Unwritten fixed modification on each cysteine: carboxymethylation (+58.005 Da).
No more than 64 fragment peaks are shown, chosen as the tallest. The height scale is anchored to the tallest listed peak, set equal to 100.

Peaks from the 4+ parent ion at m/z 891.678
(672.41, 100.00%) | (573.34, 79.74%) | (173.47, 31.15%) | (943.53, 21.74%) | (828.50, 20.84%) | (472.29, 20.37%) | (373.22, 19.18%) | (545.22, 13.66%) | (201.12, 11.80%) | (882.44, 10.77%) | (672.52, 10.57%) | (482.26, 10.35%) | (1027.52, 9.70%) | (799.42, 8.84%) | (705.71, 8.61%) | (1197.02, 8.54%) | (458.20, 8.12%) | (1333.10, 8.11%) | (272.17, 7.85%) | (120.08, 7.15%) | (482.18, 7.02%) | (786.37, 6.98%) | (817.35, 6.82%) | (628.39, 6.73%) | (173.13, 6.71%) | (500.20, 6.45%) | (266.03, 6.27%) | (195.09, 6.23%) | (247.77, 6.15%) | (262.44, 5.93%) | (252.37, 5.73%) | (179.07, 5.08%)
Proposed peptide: LDDNSIQLFGPGIQPHHCDLTNM[+15.9949]DGVVTVTPR
Assignment confidence: 0.90
Mods: oxidation on M23
Formula: C152H239N43O52S2
Explained intensity: 67%
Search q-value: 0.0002
Taxon: Homo sapiens
Fragment matches: 272.17 y2, 373.22 y3, 472.29 y4, 573.34 y5, 672.41 y6, 828.50 y8, 943.53 y9, 458.20 b4, 545.22 b5, 786.37 b7, 882.44 b8-NH3, 201.12 a2, 120.08 imm(F)

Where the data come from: Taxon: Homo sapiens. The sample: material: immortalized podocytes, streptavidin pulldown; treatment: BioID bait Rac1; genotype: wild type. For digestion, trypsin was used. Instrument = Orbitrap Fusion.